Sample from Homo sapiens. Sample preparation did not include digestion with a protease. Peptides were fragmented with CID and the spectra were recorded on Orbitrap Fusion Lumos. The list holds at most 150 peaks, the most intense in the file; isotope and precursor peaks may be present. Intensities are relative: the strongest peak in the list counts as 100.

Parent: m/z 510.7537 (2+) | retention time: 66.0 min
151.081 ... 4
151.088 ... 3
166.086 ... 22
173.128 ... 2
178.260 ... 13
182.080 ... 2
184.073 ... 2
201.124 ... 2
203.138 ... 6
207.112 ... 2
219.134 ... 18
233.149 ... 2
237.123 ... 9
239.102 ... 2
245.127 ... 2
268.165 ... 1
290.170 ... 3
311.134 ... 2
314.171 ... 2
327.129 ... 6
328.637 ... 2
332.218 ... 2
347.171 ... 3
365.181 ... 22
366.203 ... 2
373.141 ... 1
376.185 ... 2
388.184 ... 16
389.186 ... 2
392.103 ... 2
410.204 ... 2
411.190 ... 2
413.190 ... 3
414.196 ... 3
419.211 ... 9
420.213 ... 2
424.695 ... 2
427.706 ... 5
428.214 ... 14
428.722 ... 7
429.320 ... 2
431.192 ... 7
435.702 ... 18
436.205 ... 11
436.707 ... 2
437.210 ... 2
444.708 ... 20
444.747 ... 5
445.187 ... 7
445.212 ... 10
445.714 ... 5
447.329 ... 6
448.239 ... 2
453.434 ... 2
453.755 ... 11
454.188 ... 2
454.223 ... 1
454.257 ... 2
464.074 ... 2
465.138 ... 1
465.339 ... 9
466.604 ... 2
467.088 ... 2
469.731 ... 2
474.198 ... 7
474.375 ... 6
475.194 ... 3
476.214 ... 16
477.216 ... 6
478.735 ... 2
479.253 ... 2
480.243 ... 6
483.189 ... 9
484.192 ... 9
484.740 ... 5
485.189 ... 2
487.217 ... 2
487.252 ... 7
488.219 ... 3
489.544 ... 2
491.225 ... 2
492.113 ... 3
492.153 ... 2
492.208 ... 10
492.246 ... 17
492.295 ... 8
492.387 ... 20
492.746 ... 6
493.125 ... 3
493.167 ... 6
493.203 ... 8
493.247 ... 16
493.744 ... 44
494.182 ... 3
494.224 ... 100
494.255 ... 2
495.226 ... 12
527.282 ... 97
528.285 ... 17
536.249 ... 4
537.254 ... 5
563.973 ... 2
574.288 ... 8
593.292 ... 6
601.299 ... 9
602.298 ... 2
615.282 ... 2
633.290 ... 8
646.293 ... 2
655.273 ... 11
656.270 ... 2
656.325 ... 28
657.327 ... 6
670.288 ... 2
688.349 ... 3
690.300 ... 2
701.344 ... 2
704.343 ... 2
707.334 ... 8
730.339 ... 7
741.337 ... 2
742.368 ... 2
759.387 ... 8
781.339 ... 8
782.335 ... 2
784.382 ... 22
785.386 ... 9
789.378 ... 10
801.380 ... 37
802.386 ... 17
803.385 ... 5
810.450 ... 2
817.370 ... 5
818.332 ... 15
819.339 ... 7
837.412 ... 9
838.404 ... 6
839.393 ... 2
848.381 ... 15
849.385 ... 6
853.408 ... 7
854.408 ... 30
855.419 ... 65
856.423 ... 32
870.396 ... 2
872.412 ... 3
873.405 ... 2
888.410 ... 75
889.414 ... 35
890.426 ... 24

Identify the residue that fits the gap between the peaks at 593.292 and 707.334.
gap=114.042; residue=asparagine (N); residue mass=114.043

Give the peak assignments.
494.224,y4
527.282,b5
855.419,b8
856.423,b8 isotope
656.325,b6
784.382,b7
365.181,y3
166.086,y1
528.285,b5 isotope
476.214,y4-H2O
428.214,b4
495.226,y4 isotope
237.123,y2
785.386,b7 isotope
837.412,b8-H2O
707.334,y6
593.292,y5
477.216,y4-H2O isotope
657.327,b6 isotope
347.171,y3-H2O
314.171,b3
410.204,b4-H2O
411.190,b4-NH3

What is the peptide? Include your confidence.
EAINVEQAF
Certainty: very high, 98%

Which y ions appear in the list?
y1, y2, y3, y4, y5 and y6.